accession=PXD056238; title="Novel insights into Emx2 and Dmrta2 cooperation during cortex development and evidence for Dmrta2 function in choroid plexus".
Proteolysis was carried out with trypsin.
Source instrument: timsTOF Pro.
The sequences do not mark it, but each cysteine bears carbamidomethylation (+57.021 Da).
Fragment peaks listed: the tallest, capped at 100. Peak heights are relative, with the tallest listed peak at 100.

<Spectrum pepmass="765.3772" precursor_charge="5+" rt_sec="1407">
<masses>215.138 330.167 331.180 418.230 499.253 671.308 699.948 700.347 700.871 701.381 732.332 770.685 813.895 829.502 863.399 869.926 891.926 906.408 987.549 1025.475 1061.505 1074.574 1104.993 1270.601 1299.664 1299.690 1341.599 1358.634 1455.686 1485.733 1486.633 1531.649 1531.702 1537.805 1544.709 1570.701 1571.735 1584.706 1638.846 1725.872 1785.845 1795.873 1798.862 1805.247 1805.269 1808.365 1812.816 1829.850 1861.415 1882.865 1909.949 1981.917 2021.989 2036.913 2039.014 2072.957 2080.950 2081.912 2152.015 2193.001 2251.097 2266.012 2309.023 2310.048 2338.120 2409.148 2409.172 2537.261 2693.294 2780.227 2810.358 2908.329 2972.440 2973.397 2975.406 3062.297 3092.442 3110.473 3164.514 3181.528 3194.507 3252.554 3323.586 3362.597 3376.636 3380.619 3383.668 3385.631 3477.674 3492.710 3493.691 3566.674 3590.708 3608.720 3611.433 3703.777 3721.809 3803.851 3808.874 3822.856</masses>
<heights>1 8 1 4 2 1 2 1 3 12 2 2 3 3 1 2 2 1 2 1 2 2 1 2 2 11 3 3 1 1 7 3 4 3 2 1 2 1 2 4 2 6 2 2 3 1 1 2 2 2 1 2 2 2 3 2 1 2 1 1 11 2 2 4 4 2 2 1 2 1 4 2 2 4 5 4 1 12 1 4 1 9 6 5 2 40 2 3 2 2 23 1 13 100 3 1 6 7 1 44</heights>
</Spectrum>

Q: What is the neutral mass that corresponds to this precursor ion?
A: It comes to 3821.850 Da, via (m/z − 1.00728) × 5.

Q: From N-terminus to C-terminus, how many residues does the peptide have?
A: It contains 38 residues.

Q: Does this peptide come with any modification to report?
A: No.

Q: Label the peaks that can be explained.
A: y4 418.230, y7 701.381, y10 987.549, y11 1074.574, y13 1299.690, y14(2+) 700.871, y15 1537.805, y16 1638.846, y17 1725.872, y20 2039.014, y22 2251.097, y23 2338.120, y24 2409.172, y25 2537.261, y28 2810.358, y29 2973.397, y30 3110.473, y31 3181.528, y32 3252.554, y33 3323.586, y34 3380.619, y35 3493.691, y36 3608.720, y37 3721.809, y37(2+) 1861.415, b2 215.138, b3 330.167, b15 1485.733, y20-17 2021.989, y30-18 3092.442, y31-17 3164.514, y34-18 3362.597, y36-18 3590.708, y36-18(2+) 1795.873, y37-18 3703.777, b21-17 2080.950, p 3822.856

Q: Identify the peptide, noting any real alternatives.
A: TIDLGAAAHYTGDKASPDQNASTHTPQSSAKPSVPSSK [99%]